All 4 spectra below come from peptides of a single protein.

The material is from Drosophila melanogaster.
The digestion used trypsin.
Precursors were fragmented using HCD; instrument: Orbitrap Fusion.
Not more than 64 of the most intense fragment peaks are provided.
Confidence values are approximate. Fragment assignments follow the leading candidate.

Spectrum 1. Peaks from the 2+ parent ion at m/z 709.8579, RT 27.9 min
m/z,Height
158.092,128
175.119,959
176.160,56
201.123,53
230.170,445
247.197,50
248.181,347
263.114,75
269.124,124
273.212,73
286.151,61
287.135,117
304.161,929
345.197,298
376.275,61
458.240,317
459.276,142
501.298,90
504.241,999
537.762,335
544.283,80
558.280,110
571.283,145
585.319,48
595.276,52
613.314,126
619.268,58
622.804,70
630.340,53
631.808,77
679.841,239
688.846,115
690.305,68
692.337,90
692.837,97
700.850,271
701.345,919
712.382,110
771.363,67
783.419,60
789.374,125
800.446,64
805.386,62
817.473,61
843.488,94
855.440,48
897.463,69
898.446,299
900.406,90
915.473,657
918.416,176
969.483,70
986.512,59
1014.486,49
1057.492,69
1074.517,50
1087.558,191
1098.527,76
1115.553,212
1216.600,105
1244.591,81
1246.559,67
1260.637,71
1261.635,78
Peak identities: y1-NH3 158.09, y1 175.12, intact tag 230.17, y2-H2O 286.15, y2-NH3 287.14, y2 304.16, b1 345.20, b6 2+ 458.24, b2 501.30, y4 504.24, y9 2+ 537.76, b8 2+ 558.28, b3-NH3 613.31, y5 619.27, b9 2+ 622.80, b3 630.34, y6 690.31, prec-H2O 2+ 700.85, prec-NH3 2+ 701.35, b4-NH3 712.38, y7-H2O 771.36, b5-NH3 783.42, y7 789.37, b5 800.45, b6-H2O 897.46, b6-NH3 898.45, y8-H2O 900.41, b6 915.47, y8 918.42, b7-NH3 969.48, b7 986.51, y9-NH3 1057.49, y9 1074.52, a8 1087.56, b8-NH3 1098.53, b8 1115.55, a9 1216.60, b9 1244.59
Possible sequences: {"[+229.1629]-DREVADAEER": "99%"}

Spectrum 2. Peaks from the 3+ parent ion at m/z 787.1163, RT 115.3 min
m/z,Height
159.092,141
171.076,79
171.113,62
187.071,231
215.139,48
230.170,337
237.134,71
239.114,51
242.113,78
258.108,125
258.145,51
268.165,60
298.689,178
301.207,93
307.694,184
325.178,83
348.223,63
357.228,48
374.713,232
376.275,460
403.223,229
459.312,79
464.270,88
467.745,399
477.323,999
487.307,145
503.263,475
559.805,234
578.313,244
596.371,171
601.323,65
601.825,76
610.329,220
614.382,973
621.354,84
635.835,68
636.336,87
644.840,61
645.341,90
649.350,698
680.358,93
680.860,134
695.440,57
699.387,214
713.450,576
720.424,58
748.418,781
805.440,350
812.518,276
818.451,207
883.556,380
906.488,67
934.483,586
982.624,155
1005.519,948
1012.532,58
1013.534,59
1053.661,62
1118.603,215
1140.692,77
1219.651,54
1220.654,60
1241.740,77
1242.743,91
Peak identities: int AV 171.11, int GE 187.07, int IT 215.14, intact tag 230.17, int VH 237.13, int HT 239.11, int GEA 258.11, int SAV 258.15, y3-H2O 2+ 298.69, b1 301.21, y3 2+ 307.69, y4-H2O 2+ 348.22, y4 2+ 357.23, y1 376.28, y2-H2O 459.31, b2 464.27, y2 477.32, b3 578.31, y3-H2O 596.37, y3 614.38, a4 621.35, b4 649.35, y4-H2O 695.44, y4 713.45, a5 720.42, b5 748.42, b6 805.44, y5 812.52, y6 883.56, a7 906.49, b7 934.48, y7 982.62, b8 1005.52, y8 1053.66, b9 1118.60, y9 1140.69, b10 1219.65, b10 isotope 1220.65, y10 1241.74, y10 isotope 1242.74
Possible sequences: {"[+229.1629]-AYNAVGEAITSAVAVVHTK[+229.1629]": "99%"}

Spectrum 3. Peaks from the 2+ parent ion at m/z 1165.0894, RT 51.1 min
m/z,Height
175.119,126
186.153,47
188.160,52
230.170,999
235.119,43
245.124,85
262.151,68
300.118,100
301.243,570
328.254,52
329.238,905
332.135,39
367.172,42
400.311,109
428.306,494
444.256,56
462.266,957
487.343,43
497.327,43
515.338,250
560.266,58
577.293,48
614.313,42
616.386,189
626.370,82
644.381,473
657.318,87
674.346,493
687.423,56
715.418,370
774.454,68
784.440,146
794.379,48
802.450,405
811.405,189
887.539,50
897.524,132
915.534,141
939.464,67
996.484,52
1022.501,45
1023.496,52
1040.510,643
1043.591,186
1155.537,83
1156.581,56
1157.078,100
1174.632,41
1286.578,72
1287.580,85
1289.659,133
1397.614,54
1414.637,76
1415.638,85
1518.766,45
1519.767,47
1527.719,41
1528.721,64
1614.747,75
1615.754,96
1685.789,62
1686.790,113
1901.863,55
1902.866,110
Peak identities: y1 175.12, intact tag 230.17, int HP 235.12, y2-NH3 245.12, y2 262.15, int PDS 300.12, a1 301.24, b1 329.24, int TQH 367.17, a2 400.31, b2 428.31, y4-H2O 444.26, y4 462.27, a3 487.34, b3-H2O 497.33, b3 515.34, y5-NH3 560.27, y5 577.29, a4 616.39, b4-H2O 626.37, b4 644.38, y6-NH3 657.32, y6 674.35, a5 687.42, b5 715.42, a6 774.45, b6-H2O 784.44, y7-NH3 794.38, b6 802.45, y7 811.41, a7 887.54, b7-H2O 897.52, b7 915.53, y8 939.46, y9-H2O 1022.50, y9-H2O isotope 1023.50, y9 1040.51, b8 1043.59, y10 1155.54, prec-NH3 2+ 1156.58, prec-NH3 2+ isotope 1157.08, b9 1174.63, y11 1286.58, y11 isotope 1287.58, b10 1289.66, y12-NH3 1397.61, y12 1414.64, y12 isotope 1415.64, b12 1518.77, b12 isotope 1519.77, y13 1527.72, y13 isotope 1528.72, y14 1614.75, y14 isotope 1615.75, y15 1685.79, y15 isotope 1686.79, y17 1901.86, y17 isotope 1902.87
Possible sequences: {"[+229.1629]-VVSEASIQMDTQHPDSISR": "99%"}

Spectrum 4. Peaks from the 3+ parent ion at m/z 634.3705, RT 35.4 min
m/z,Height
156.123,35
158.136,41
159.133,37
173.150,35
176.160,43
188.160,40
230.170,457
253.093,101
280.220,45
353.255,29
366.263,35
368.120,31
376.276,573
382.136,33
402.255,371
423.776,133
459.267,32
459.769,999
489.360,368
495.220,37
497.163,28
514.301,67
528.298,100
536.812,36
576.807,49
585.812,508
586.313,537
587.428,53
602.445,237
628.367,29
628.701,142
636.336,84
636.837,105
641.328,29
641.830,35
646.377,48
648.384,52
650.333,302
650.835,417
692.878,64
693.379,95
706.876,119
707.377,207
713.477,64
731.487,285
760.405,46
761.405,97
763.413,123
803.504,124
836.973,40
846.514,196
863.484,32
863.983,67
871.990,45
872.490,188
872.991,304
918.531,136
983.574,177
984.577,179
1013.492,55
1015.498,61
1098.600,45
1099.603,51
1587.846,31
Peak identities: intact tag 230.17, int DH 253.09, int DDH 368.12, y1 376.28, int HDE 382.14, b3 2+ 402.26, b4 2+ 459.77, y2 489.36, int HDEL 495.22, int DHDE 497.16, b5 2+ 528.30, b6-H2O 2+ 576.81, b6 2+ 585.81, b6 2+ isotope 586.31, b1 587.43, y3 602.45, prec-H2O 3+ 628.37, b7-H2O 2+ 641.33, b7-H2O 2+ isotope 641.83, b7 2+ 650.33, b7 2+ isotope 650.84, b8 2+ 706.88, y4-H2O 713.48, y4 731.49, b9 2+ 763.41, b3 803.50, y5 846.51, b4 918.53, y6 983.57, y6 isotope 984.58, y7 1098.60, y7 isotope 1099.60
Possible sequences: {"[+229.1629]-K[+229.1629]TDDHDELIK[+229.1629]": "99%"}

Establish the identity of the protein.
Titin (sls, Q9I7U4).